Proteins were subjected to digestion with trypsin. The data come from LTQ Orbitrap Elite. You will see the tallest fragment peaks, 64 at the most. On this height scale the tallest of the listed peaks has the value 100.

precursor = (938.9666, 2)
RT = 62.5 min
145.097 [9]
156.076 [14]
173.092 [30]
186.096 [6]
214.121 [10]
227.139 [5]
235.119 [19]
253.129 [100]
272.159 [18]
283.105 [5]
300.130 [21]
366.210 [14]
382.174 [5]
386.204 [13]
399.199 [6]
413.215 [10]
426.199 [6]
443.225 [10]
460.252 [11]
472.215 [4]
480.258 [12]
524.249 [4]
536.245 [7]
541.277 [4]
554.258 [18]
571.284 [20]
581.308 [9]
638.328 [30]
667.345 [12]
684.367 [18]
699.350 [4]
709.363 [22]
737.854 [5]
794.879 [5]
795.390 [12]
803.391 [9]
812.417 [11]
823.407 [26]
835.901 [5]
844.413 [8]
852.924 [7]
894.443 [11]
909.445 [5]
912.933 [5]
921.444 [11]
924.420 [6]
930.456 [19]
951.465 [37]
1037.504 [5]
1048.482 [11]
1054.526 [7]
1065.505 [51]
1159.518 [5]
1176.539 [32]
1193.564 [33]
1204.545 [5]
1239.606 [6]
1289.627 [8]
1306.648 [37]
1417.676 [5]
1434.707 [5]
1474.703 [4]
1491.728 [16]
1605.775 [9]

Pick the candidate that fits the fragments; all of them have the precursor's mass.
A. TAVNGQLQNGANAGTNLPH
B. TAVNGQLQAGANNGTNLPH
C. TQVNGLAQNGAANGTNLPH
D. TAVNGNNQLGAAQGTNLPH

A

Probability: 99%
Assignments:
145.097  a2
156.076  y1
173.092  b2
235.119  y2-H2O
253.129  y2
272.159  b3
300.130  int. NGQ
366.210  y3
386.204  b4
399.199  int. VNGQ
413.215  int. NGQL
426.199  b5-NH3
443.225  b5
480.258  y4
524.249  y11-H2O 2+
554.258  b6-NH3
571.284  b6
581.308  y5
638.328  y6
667.345  b7-NH3
684.367  b7
709.363  y7
737.854  y15-NH3 2+
794.879  y16-NH3 2+
803.391  y16 2+
812.417  b8
823.407  y8
844.413  y17-NH3 2+
852.924  y17 2+
894.443  y9
909.445  b9-NH3
930.456  p-NH3 2+
951.465  y10
1037.504  b11-NH3
1048.482  y11-NH3
1054.526  b11
1065.505  y11
1176.539  y12-NH3
1193.564  y12
1239.606  b13
1289.627  y13-NH3
1306.648  y13
1417.676  y14-NH3
1434.707  y14
1474.703  y15-NH3
1491.728  y15
1605.775  y16